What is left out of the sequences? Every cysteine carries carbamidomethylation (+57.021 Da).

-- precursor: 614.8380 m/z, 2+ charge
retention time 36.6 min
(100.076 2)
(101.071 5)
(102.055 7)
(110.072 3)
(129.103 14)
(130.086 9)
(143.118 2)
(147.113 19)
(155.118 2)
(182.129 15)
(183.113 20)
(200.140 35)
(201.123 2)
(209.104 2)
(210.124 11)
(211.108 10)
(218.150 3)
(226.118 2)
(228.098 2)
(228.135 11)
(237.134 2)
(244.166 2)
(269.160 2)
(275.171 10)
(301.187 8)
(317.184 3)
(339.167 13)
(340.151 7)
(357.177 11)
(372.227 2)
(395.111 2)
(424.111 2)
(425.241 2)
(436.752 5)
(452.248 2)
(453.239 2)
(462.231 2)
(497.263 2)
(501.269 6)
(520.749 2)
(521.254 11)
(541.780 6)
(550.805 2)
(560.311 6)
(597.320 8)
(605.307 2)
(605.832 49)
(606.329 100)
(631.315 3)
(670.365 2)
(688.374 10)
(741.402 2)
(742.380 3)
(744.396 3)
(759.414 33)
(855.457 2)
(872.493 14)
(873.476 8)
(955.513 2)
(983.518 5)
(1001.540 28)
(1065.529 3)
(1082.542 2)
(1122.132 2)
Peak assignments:
147.113 → y1 +K
218.150 → y2 +A
275.171 → y3 +G
560.311 → y5 +RE
688.374 → y6 +Q
759.414 → y7 +A
872.493 → y8 +I
436.752 → y8++
1001.540 → y9 +E
501.269 → y9++
550.805 → y10++ +V
228.135 → b2 +QV
357.177 → b3 +E
1082.542 → b10
541.780 → b10++
129.103 → y1-H2O
130.086 → y1-NH3
201.123 → y2-NH3
670.365 → y6-H2O
741.402 → y7-H2O
742.380 → y7-NH3
855.457 → y8-NH3
983.518 → y9-H2O
210.124 → b2-H2O
211.108 → b2-NH3
339.167 → b3-H2O
340.151 → b3-NH3
452.248 → b4-H2O
453.239 → b4-NH3
497.263 → b9-H2O++
1065.529 → b10-NH3
101.071 → a1
200.140 → a2
605.832 → parent-H2O++
606.329 → parent-NH3++
102.055 → imm(E)
Best match: QVEIAQREGAK (99%)
Mods: none
Molecular formula: C51H89N17O18
Theoretical neutral mass: 1227.6571 Da
Explained intensity: 80%
Bonds covered: 9 of 10
From protein: Argininosuccinate synthase (ASS1, P00966)
Residues: 102-112
Taxon: Homo sapiens
Observed mass: 1227.661 Da

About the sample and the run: The origin of the sample is Homo sapiens. Recorded for this sample: material: colorectal tissue, microdissected cells (FFPE); clinical group: adenoma. The proteins underwent trypsin digestion. The fragmentation method was HCD.